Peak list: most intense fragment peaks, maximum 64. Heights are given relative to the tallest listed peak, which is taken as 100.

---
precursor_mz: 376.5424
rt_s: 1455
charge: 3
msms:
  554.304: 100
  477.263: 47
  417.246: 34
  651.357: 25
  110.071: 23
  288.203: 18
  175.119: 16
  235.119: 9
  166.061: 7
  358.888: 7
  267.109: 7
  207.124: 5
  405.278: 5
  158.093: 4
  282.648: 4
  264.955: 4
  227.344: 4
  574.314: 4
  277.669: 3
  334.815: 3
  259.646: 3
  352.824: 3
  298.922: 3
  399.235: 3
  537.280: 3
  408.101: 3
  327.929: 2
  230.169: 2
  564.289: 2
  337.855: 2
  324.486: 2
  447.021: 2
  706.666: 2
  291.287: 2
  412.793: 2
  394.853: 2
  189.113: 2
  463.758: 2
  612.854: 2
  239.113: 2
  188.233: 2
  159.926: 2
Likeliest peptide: [+304.2071]-GDPHELR, 0.99
PTMs: a TMTpro tag on the N-terminus; Molecular formula: C42[13C]7H79N13[15N]2O15; Calculated mass: 1126.6056 Da; Error: -0.2 ppm; Bond coverage: 5 of 6; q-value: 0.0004; Stretches of unproven order: G1-D2
Annotated peaks:
- imm H, 110.071
- y(1)-17, 158.093
- y(1), 175.119
- internal PH-28, 207.124
- internal PH, 235.119
- internal HE-28, 239.113
- internal HE, 267.109
- y(2), 288.203
- y(3)-18, 399.235
- y(3), 417.246
- b(2), 477.263
- y(4)-17, 537.280
- y(4), 554.304
- b(3), 574.314
- y(5), 651.357

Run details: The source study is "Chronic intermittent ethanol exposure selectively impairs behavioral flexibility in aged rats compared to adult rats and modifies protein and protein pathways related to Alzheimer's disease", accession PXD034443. The sample analysed here came from Rattus norvegicus. Conditions of this sample: material: hippocampus; time: young adult (8 weeks old at start); tmt mix: ethanol gavage and water gavage rats; fraction: 9. Enzyme used for proteolysis: trypsin. Instrument: Q Exactive HF.